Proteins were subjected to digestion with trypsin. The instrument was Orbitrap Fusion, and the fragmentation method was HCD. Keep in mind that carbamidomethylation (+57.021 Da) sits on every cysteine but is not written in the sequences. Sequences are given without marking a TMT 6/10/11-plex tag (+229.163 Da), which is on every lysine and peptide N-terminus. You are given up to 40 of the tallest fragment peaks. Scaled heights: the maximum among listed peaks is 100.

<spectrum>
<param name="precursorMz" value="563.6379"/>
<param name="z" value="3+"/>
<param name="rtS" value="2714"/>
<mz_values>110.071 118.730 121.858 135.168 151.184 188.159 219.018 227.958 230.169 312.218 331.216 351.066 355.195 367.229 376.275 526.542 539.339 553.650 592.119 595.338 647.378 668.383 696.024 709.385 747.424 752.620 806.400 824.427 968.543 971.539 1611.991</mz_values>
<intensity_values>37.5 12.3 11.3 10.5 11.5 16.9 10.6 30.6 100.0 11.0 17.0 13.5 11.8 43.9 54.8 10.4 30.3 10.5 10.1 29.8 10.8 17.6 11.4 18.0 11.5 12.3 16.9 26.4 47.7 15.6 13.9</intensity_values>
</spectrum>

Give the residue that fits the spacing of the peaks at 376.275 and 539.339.
The spacing comes out at 163.064. That corresponds to tyrosine (Y), residue mass 163.063.

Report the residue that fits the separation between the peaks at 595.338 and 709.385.
The gap comes to 114.047. The residue that fits is asparagine (N), residue mass 114.043.

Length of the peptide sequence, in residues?
10 residues.

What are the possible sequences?
HLDNNPTEYK
Confidence in the match: 0.99

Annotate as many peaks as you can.
230.169  intact tag
376.275  y1
367.229  b1
110.071  imm. H
539.339  y2
595.338  b3
709.385  b4
668.383  y3
806.400  b5-NH3
355.195  b4^2

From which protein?
non-specific serine/threonine protein kinase (CG8878, L0CPD7), residues 503 to 512 (shared; other genes: 2).

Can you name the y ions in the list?
y1, y2 and y3.

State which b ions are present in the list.
b1, b3 and b4.